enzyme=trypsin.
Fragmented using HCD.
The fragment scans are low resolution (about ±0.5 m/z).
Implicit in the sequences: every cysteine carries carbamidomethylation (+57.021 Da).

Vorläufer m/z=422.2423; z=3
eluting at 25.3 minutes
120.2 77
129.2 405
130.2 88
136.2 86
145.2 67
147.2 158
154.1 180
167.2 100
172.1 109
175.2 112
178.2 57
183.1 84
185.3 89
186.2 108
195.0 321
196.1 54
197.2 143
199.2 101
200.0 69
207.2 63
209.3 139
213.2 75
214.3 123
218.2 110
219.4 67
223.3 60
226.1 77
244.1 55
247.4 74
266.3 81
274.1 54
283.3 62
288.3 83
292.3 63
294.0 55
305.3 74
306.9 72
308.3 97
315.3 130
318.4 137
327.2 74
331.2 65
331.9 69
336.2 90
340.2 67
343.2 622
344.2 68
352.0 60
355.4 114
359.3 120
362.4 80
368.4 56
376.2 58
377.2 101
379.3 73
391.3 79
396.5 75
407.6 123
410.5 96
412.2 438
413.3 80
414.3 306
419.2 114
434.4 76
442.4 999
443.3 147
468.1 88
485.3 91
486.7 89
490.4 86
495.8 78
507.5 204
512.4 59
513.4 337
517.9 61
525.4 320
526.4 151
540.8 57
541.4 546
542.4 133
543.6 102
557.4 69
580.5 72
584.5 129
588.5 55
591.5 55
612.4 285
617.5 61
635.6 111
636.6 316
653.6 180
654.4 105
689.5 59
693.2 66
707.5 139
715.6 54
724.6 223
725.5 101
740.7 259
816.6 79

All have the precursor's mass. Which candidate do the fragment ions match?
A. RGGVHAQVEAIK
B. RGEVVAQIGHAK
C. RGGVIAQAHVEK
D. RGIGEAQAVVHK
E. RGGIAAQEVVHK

B fits best.

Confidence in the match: 0.99
Fragment annotation:
147.2,y1
218.2,y2
355.4,y3
525.4,y5
653.6,y6
724.6,y7
214.3,b2
343.2,b3
442.4,b4
541.4,b5
612.4,b6
306.9,b6^2
707.5,y7-17
197.2,b2-17
186.2,a2
315.3,a3
513.4,a5
129.2,a1 or y1-18
412.2,y4 or y8^2
443.3,b4 iso1
542.4,b5 iso1
725.5,y7 iso1